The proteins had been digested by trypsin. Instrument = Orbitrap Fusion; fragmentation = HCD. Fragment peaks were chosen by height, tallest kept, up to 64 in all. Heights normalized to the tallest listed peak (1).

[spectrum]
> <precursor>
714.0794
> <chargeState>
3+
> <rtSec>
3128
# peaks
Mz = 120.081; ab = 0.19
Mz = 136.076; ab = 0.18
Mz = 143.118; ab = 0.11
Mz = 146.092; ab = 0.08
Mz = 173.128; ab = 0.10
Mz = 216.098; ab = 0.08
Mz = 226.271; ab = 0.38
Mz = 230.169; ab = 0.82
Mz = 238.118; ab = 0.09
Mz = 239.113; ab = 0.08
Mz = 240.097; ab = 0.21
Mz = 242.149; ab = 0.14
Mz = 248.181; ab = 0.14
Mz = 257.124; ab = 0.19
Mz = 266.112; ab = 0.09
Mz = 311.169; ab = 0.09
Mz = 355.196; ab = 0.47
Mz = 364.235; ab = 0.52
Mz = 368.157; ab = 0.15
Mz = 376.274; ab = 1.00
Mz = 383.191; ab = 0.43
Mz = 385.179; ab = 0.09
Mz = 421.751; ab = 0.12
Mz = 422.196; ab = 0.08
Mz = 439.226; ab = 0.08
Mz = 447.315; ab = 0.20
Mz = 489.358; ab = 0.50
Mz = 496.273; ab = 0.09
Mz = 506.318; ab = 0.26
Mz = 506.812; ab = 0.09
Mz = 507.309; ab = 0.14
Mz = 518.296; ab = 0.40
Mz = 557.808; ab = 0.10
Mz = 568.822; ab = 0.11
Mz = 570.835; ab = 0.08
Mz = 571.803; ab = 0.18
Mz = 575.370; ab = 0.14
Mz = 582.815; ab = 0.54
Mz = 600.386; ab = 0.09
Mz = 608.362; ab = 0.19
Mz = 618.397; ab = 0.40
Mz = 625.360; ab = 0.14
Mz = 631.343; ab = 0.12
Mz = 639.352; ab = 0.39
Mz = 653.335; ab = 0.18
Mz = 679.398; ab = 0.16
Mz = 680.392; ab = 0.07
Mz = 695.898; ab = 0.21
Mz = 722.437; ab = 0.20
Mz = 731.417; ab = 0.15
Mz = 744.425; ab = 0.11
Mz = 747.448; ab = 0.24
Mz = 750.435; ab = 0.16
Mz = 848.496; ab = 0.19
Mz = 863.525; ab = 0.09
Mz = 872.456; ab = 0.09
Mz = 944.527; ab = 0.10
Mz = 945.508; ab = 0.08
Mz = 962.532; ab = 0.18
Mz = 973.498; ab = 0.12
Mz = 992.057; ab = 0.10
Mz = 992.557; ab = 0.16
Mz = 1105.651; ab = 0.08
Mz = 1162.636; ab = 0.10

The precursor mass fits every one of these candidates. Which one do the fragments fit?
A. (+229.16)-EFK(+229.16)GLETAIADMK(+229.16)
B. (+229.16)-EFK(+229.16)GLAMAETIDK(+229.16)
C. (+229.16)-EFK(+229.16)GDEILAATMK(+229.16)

C fits best. Ion matches (b and y): 4 for A, 3 for B and 12 for C.

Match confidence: very high, 99%
Fragment ions:
mz,ion
376.274,y1
230.169,whole tag
582.815,b6 2+
518.296,b5 2+
639.352,b7 2+
695.898,b8 2+
608.362,y3
120.081,immonium F
750.435,y5
679.398,y4
731.417,b9 2+
507.309,y2
863.525,b3
1105.651,y8